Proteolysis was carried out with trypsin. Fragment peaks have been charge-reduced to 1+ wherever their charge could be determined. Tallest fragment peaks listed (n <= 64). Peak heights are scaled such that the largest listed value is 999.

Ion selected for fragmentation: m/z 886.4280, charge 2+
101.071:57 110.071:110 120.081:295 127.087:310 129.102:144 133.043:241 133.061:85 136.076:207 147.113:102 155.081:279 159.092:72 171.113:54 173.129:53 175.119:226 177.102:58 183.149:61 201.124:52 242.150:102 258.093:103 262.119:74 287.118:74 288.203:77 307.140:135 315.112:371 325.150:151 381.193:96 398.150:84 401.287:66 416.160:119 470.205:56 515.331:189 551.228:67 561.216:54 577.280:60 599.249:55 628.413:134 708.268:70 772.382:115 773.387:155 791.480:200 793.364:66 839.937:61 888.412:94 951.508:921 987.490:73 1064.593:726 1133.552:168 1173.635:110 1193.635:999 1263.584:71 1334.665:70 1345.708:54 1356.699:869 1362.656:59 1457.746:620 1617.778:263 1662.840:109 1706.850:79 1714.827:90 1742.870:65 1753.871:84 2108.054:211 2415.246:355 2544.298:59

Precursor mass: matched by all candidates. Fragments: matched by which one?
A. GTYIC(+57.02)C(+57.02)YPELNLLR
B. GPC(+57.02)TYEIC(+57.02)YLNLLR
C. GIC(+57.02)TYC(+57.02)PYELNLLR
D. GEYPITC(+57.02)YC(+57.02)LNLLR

Option B. Matching b and y ions: 6 for A, 17 for B, 7 for C and 7 for D.

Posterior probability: 99%
Peak labels: {"y1 +R": 175.119, "y2 +L": 288.203, "y3 +L": 401.287, "y4 +N": 515.331, "y5 +L": 628.413, "y6 +Y": 791.480, "y7 +C(+57.02)": 951.508, "y8 +I": 1064.593, "y9 +E": 1193.635, "y10 +Y": 1356.699, "y11 +T": 1457.746, "y12 +C(+57.02)": 1617.778, "y13 +P": 1714.827, "b2 +GP": 155.081, "b3 +C(+57.02)": 315.112, "b4 +T": 416.160, "b6 +YE": 708.268, "b4-H2O": 398.150, "b5-H2O": 561.216, "a2": 127.087, "a3": 287.118, "int. PC(+57.02)": 258.093, "int. C(+57.02)YLN": 551.228, "C(cam) immonium": 133.043, "Y immonium": 136.076}